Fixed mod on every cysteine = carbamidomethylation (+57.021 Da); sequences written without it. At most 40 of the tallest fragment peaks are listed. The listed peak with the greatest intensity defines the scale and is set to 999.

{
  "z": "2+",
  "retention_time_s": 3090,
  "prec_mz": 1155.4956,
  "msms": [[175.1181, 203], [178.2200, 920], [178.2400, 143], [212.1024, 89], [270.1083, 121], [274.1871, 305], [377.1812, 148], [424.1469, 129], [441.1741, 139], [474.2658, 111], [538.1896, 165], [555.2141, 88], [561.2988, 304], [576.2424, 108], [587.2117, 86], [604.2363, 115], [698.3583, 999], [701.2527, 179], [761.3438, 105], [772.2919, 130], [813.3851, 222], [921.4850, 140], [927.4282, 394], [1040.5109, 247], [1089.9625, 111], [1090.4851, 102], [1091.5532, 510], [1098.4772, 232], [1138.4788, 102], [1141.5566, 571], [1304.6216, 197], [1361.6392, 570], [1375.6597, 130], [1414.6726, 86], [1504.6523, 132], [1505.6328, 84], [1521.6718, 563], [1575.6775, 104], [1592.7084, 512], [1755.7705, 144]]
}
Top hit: NPGDGNYACGYTLNDHSAEVR
Reliability: 0.99
Monoisotopic mass: 2308.9767 Da | Error: -0.0 ppm | Explained intensity: 74% | Bonds covered: 17 of 20 | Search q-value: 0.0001 | Neutral mass: 2308.977 Da
Fragment ions:
- 175.1181: y1
- 212.1024: b2
- 270.1083: internal PGD
- 274.1871: y2
- 424.1469: b5-NH3
- 441.1741: b5
- 474.2658: y4
- 538.1896: b6-NH3
- 555.2141: b6
- 561.2988: y5
- 604.2363: internal PGDGNY
- 698.3583: y6
- 701.2527: b7-NH3
- 761.3438: y13++
- 772.2919: b8-NH3
- 813.3851: y7
- 927.4282: y8
- 1040.5109: y9
- 1089.9625: y20-NH3++
- 1098.4772: y20++
- 1141.5566: y10
- 1304.6216: y11
- 1361.6392: y12
- 1504.6523: y13-NH3
- 1521.6718: y13
- 1575.6775: y14-NH3
- 1592.7084: y14
- 1755.7705: y15

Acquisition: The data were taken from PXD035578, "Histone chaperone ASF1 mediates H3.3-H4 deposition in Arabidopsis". The specimen is from Arabidopsis thaliana. The sample: strain: Col-0; method: IP-MS, 140 min gradient, Orbitrap. Digested with trypsin. Which fragmentation method? HCD.